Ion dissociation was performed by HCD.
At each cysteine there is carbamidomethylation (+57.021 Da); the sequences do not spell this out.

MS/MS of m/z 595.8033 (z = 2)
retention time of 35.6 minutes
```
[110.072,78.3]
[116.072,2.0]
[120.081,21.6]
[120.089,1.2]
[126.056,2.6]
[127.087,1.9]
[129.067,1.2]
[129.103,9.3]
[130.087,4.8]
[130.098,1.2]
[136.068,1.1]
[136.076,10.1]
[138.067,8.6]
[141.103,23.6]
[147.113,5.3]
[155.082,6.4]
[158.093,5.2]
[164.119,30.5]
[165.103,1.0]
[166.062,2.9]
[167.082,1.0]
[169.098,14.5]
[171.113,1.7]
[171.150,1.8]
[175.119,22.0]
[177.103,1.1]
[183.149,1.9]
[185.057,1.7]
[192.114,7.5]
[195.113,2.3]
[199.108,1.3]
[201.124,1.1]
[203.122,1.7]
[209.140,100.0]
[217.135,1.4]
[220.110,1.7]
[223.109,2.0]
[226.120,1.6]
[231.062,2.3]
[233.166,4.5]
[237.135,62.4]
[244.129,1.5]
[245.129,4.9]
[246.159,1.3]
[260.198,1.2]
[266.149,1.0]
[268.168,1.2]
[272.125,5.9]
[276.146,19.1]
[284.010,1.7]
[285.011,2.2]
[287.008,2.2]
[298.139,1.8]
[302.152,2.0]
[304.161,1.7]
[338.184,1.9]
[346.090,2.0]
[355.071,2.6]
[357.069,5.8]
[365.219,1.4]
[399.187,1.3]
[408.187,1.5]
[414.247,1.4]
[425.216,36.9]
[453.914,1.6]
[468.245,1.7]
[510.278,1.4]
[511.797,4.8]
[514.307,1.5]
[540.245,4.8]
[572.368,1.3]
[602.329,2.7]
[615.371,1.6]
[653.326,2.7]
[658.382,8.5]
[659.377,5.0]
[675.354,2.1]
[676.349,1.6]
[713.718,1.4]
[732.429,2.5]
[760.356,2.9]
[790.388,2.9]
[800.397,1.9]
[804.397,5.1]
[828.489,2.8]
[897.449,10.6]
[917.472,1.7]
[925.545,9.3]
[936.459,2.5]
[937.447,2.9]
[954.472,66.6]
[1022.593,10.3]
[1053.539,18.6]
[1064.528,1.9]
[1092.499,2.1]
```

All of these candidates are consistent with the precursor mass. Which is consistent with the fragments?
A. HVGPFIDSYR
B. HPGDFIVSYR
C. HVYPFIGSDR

A: HVGPFIDSYR.

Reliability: 0.99
Annotated peaks: 110.072 [immonium H]; 120.081 [immonium F]; 127.087 [internal-GP-CO]; 136.076 [immonium Y]; 155.082 [internal-GP]; 158.093 [y1-NH3]; 175.119 [y1]; 209.140 [a2]; 217.135 [internal-PF-CO]; 237.135 [b2]; 245.129 [internal-PF]; 276.146 [b3-H2O]; 302.152 [internal-GPF]; 338.184 [y2]; 408.187 [y3-NH3]; 425.216 [y3]; 540.245 [y4]; 653.326 [y5]; 800.397 [y6]; 897.449 [y7]; 936.459 [y8-H2O]; 937.447 [y8-NH3]; 954.472 [y8]; 1053.539 [y9]